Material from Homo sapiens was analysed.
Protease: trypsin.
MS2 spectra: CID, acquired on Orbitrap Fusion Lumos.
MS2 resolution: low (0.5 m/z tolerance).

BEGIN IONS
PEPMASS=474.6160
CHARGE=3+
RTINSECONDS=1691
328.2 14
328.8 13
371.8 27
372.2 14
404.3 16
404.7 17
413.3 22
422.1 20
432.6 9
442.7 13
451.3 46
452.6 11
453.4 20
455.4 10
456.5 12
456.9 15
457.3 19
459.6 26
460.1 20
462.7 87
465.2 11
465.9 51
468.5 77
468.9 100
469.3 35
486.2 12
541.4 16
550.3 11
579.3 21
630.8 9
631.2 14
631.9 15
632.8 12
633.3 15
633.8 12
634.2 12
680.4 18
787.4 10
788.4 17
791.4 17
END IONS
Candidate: (+304.21)-VHNSTQK(+304.21)
Confidence in the match: 0.99
Next best: n/a
PTMs: a TMTpro tag on the N-terminus and a TMTpro tag on K7
Monoisotopic mass: 1420.8284 Da
Precursor mass error: -1.5 ppm
Intensity explained: 30%
Residues the ladder does not order: none
Peak annotations: [(328.2, "b3++"), (371.8, "b4++"), (404.3, "b1"), (451.3, "y1"), (468.9, "parent-H2O+++"), (486.2, "b6++"), (541.4, "b2"), (579.3, "y2"), (680.4, "y3")]